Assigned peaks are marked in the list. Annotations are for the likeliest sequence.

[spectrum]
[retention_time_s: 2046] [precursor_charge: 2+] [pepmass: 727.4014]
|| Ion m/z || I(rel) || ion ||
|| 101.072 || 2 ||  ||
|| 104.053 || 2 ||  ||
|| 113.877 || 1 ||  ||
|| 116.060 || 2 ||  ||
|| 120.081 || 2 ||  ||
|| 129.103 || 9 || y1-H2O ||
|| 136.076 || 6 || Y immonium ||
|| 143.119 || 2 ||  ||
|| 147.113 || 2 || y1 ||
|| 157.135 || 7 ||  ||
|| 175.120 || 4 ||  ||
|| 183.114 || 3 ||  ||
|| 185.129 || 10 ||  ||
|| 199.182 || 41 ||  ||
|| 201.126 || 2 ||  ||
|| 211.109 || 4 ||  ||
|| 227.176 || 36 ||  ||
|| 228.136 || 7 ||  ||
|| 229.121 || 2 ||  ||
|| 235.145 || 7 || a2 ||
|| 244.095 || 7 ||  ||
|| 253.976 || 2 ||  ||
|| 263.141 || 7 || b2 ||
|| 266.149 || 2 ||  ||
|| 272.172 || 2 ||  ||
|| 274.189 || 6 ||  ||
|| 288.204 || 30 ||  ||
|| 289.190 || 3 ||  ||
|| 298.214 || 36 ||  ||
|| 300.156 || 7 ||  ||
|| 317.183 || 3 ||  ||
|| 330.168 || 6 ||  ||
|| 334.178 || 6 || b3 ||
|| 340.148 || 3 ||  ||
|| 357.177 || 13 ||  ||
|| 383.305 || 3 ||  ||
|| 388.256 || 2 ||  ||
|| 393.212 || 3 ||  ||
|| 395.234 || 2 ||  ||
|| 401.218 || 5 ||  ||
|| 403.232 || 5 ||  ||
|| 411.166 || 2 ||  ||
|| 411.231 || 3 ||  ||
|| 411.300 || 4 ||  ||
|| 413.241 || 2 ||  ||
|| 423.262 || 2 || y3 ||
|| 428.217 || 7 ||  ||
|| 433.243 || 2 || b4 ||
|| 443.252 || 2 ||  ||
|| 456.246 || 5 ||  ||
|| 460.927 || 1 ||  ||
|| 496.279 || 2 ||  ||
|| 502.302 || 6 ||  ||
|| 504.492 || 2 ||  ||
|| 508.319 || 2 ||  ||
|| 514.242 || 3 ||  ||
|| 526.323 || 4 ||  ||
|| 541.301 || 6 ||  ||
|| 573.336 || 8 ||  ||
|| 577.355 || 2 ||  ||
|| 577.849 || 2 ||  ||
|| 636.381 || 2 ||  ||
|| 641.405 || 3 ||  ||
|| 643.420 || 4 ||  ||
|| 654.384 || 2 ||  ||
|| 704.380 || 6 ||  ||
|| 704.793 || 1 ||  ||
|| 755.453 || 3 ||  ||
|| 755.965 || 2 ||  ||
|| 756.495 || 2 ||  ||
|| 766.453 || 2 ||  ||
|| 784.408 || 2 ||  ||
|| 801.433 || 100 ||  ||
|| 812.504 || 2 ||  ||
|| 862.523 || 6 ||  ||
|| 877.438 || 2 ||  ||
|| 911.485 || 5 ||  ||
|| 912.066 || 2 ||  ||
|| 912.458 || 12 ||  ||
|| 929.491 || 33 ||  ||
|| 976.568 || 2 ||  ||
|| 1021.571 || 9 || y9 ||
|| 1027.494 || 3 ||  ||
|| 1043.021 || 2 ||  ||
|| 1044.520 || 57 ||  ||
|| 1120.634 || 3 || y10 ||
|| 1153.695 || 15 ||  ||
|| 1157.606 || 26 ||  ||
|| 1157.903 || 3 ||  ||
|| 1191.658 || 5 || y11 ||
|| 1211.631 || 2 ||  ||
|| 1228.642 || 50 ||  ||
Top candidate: VYAVGVEDVVYLK (confidence 90%)
Formula: C69H108N14O20
Monoisotopic mass: 1452.7864 Da
Precursor mass error: +1.2 ppm
Explained intensity: 8%
Bond coverage: 5 of 12
Protein's organism: Nitratidesulfovibrio vulgaris
Residues whose order the peaks leave open: V1-Y2, G5-V10, Y11-L12
Probable co-eluting peptide: LIALDQPMAVDLR, charge 2, m/z 727.90; its peaks: 175.120 (y1), 227.176 (b2), 288.204 (y2), 298.214 (b3), 403.232 (y3), 411.300 (b4), 502.302 (y4), 526.323 (b5), 573.336 (y5), 654.384 (b6), 704.380 (y6), 801.433 (y7), 929.491 (y8), 1044.520 (y9), 1157.606 (y10), 1228.642 (y11)

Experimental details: The study's record names Nitratidesulfovibrio vulgaris str. Hildenborough and Methanococcus maripaludis S2. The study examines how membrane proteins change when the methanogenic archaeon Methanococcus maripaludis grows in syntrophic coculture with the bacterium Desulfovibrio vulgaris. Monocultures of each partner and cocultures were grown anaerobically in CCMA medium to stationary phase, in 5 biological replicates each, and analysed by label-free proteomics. The sample: material: whole cells; medium: CCMA medium, anaerobic, 37 °C; time: stationary phase. The peptides come from proteins digested with trypsin. Acquired on Orbitrap Exploris 480 with HCD.